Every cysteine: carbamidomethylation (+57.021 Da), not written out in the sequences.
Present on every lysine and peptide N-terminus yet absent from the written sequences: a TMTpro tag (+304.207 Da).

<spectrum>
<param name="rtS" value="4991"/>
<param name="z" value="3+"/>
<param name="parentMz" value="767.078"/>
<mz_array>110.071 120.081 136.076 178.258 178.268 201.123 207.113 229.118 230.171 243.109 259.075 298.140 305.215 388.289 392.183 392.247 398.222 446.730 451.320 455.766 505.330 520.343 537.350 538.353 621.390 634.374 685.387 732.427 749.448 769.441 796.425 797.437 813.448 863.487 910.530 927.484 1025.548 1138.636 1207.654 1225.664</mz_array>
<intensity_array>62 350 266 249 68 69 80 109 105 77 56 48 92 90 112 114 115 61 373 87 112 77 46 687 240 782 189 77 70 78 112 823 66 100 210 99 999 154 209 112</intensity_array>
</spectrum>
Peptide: SLEYLDLSFNQM[+15.9949]SK
Estimated confidence: 99%
PTMs: oxidation on M12
Formula: C90[13C]14H165N19[15N]4O32S
Calculated mass: 2298.2063 Da
Explained intensity: 84%
Bonds covered: 12 of 13
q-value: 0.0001
Species: Mus musculus
Stretches of unproven order: L5-D6
Matched peaks:
ion	m/z
b6	1025.548
b4	797.437
b3	634.374
y2	538.353
y1	451.320
F immonium	120.081
Y immonium	136.076
y3-64	621.390
b8-18	1207.654
y3	685.387
b7	1138.636
y4-18(2+)	398.222
b1	392.247
y4-17	796.425
b2	505.330
YLD internal	392.183
b8	1225.664
LD internal	229.118
y5-64	863.487
y5	927.484
cleaved tag	305.215
a4	769.441
NQ internal	243.109
y2-18	520.343
y4-64	749.448
LS internal	201.123
y4	813.448

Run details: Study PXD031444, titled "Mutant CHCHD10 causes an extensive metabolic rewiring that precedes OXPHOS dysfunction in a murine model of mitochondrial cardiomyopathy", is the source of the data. The sample was taken from Mus musculus. Sample conditions: material: heart. Proteolysis: trypsin. Which instrument and fragmentation? Orbitrap Fusion Lumos and HCD.